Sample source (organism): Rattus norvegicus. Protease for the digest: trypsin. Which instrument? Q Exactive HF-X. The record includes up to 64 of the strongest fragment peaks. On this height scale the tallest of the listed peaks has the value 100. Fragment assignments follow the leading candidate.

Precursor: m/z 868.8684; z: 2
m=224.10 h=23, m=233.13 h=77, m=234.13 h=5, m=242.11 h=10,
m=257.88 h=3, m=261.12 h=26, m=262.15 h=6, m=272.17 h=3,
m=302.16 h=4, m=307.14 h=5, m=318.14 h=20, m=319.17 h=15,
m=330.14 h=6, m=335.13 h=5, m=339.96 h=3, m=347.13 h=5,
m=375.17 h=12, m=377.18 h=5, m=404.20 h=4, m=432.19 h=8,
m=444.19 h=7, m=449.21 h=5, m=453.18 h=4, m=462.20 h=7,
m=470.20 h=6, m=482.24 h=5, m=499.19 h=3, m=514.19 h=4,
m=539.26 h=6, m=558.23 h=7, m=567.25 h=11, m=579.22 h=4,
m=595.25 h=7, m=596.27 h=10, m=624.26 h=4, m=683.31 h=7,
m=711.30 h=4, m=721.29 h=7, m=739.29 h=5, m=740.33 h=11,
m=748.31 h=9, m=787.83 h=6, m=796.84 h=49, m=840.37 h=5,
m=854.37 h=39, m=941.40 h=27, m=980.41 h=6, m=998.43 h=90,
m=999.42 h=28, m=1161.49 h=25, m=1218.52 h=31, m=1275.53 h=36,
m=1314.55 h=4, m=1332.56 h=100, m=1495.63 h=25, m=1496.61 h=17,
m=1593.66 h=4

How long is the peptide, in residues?
20 residues.

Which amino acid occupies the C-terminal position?
It is arginine (R).

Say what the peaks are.
* 262.15 = y2 +SR
* 319.17 = y3 +G
* 482.24 = y4 +Y
* 539.26 = y5 +G
* 596.27 = y6 +G
* 683.31 = y7 +S
* 740.33 = y8 +G
* 854.37 = y10 +GG
* 941.40 = y11 +S
* 998.43 = y12 +G
* 1161.49 = y13 +Y
* 1218.52 = y14 +G
* 1275.53 = y15 +G
* 1332.56 = y16 +G
* 1495.63 = y17 +Y
* 748.31 = y17²⁺
* 796.84 = y18²⁺ +P
* 840.37 = y19²⁺ +S
* 242.11 = b3 +GSP
* 462.20 = b5 +YG
* 739.29 = b8 +GGY
* 980.41 = y12-H2O
* 1314.55 = y16-H2O
* 787.83 = y18-H2O²⁺
* 224.10 = b3-H2O
* 444.19 = b5-H2O
* 558.23 = b7-H2O
* 721.29 = b8-H2O
* 432.19 = int(PYGGG)
* 595.25 = int(PYGGGY)

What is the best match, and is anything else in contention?
GSPYGGGYGSGGGSGGYGSR, probability 0.99

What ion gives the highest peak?
m/z 1332.56 corresponds to y16, i.e. the last 16 residues (GGGYGSGGGSGGYGSR), charge 1+.

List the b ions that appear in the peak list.
b3, b5 and b8.

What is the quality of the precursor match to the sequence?
Theoretical m/z 868.8666; mass error +2.1 ppm.